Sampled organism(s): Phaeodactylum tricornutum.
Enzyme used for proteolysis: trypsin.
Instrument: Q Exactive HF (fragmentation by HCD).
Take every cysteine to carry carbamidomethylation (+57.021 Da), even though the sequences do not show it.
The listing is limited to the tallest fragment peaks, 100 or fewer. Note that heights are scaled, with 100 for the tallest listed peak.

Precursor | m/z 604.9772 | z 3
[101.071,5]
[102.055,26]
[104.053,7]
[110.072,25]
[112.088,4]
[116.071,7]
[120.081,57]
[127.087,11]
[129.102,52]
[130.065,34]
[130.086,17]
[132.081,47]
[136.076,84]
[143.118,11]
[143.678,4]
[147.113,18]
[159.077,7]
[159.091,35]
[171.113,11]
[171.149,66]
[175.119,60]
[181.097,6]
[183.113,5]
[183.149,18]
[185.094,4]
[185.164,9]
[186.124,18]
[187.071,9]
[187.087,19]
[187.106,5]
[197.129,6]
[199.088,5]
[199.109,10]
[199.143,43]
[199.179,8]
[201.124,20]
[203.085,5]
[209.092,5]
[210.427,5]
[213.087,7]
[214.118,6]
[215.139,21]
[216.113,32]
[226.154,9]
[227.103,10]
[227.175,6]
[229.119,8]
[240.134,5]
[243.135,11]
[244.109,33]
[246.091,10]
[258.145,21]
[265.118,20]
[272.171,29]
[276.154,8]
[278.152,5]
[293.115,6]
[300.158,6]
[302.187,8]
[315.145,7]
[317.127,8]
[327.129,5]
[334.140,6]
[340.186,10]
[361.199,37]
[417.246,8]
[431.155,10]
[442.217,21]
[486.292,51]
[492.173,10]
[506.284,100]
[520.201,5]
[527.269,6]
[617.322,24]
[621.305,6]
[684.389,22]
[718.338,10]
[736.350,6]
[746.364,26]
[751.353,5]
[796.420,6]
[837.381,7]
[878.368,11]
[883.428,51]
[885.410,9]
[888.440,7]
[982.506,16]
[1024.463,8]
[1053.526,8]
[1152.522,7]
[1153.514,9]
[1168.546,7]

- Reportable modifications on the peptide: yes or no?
  No, nothing to report.

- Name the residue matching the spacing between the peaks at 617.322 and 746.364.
  The observed gap, 129.042, agrees with the residue mass of glutamate (E), 129.043.

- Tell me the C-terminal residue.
  Arginine, R.

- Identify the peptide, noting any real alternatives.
  VVIEGFDAVHEAELER
Confidence: near certain, 99%
Runners-up: n/a

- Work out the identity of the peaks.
  Imm-E	102.055
Imm-H	110.072
Imm-R-NH3	112.088
Imm-F	120.081
a2	171.149
y1	175.119
b2	199.143
y5-H2O++	300.158
int(EGF)	334.140
y3	417.246
y7++	442.217
y9++	527.269
y5	617.322
y6	746.364
y13++	751.353
y7	883.428
y8	982.506
y9	1053.526
y10	1168.546